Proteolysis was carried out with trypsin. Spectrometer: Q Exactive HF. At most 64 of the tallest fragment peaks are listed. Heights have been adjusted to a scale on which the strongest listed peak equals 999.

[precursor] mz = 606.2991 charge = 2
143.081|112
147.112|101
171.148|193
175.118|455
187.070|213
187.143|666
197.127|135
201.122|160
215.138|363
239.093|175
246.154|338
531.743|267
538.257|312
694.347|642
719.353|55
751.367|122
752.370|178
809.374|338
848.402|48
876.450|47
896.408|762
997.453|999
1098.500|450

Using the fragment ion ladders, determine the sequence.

A precursor at m/z 606.2991 with charge 2+ means a neutral mass of 1210.584 Da.

y ladder from the C-terminus, baseline water + proton = 19.018:
y1 175.118: +156.100 = R
y2 246.154: +71.036 = A
y4 538.257: +292.103 = tentatively E + Y, order unknown
y ion 694.347: +156.090 = tentatively R, or G + V, order unknown
y ion 809.374: +115.027 = D
y ion 896.408: +87.034 = S
y ion 997.453: +101.045 = T
y ion 1098.500: +101.047 = T
Last y ion to MH+: 113.09 = L/I

These singly charged ions give only part of the sequence: LTTSD[gap 156.090][gap 292.103]AR. L is written for L/I.

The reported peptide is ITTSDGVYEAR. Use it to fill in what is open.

GV weighs 156.090, for the gap of 156.090.
YE weighs 292.106, for the gap of 292.103.
The peptide's calculated mass is 1210.583 Da.

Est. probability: 99%
Ions assigned:
mz,ion
175.118,y1
187.143,a2
197.127,b2-H2O
215.138,b2
246.154,y2
538.257,y4
694.347,y6
809.374,y7
896.408,y8
997.453,y9
1098.500,y10